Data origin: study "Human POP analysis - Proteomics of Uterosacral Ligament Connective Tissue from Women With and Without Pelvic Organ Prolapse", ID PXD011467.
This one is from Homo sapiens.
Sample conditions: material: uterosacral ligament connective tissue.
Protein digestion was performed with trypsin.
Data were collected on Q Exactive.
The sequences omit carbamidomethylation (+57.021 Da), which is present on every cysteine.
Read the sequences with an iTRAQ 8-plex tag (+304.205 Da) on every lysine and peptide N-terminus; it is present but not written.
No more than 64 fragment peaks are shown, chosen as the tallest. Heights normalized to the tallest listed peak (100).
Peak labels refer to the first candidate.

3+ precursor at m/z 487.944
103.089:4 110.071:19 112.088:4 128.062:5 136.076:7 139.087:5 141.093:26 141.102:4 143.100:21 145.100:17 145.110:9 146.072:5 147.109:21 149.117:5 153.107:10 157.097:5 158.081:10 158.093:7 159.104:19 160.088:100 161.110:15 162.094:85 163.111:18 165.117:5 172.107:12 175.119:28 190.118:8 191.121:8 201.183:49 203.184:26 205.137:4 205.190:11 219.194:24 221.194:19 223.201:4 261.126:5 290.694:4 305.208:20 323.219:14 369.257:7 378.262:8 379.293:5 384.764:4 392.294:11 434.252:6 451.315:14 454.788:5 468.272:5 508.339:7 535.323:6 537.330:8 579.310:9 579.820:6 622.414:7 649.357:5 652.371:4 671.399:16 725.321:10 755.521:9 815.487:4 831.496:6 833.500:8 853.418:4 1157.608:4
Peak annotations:
imm. R-NH3	112.088
imm. Y	136.076
y1-NH3	158.093
y1	175.119
b1++	369.257
b3++	454.788
y6	725.321
Assignment: KGNYSER (very likely, 85%)
Elemental formula: C49[13C]14H104N18[15N]2O19; Theoretical neutral mass: 1460.8197 Da; Explained intensity: 8%; Backbone bonds with an ion: 3 of 6; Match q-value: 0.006; Stretches of unproven order: G2-N3, Y4-E6